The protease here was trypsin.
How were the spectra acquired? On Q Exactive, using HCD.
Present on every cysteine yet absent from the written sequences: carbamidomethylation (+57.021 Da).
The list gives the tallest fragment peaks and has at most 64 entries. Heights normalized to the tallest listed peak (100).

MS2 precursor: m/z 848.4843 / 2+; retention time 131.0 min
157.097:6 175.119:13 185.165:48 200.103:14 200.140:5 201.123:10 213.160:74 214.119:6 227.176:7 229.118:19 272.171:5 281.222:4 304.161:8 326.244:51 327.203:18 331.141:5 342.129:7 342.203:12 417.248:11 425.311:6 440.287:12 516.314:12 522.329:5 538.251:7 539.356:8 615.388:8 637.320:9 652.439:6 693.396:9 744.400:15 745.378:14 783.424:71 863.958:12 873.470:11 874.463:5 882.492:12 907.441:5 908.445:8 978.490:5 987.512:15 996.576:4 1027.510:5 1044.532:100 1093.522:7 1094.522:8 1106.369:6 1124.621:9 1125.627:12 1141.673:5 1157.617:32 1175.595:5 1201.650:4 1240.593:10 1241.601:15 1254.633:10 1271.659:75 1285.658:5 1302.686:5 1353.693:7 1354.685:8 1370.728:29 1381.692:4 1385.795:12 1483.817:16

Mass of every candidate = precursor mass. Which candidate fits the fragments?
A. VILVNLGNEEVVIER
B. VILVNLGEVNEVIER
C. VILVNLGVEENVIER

The answer is VILVNLGNEEVVIER, option A. b and y ion matches: 17 for A, 15 for B and 15 for C.

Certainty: 99%
Peak annotations:
y1	175.119
a2	185.165
int. EV-CO	201.123
b2	213.160
int. VN	214.119
int. IL	227.176
int. EV	229.118
y2	304.161
b3	326.244
int. LVN	327.203
int. VIE	342.203
y3	417.248
b4	425.311
int. ILVN	440.287
y4	516.314
b5-NH3	522.329
b5	539.356
y5	615.388
b6	652.439
y7	873.470
y8	987.512
y9-NH3	1027.510
y9	1044.532
y10	1157.617
y11-NH3	1254.633
y11	1271.659
y12-NH3	1353.693
y12-NH3 isotope	1354.685
y12	1370.728
y13	1483.817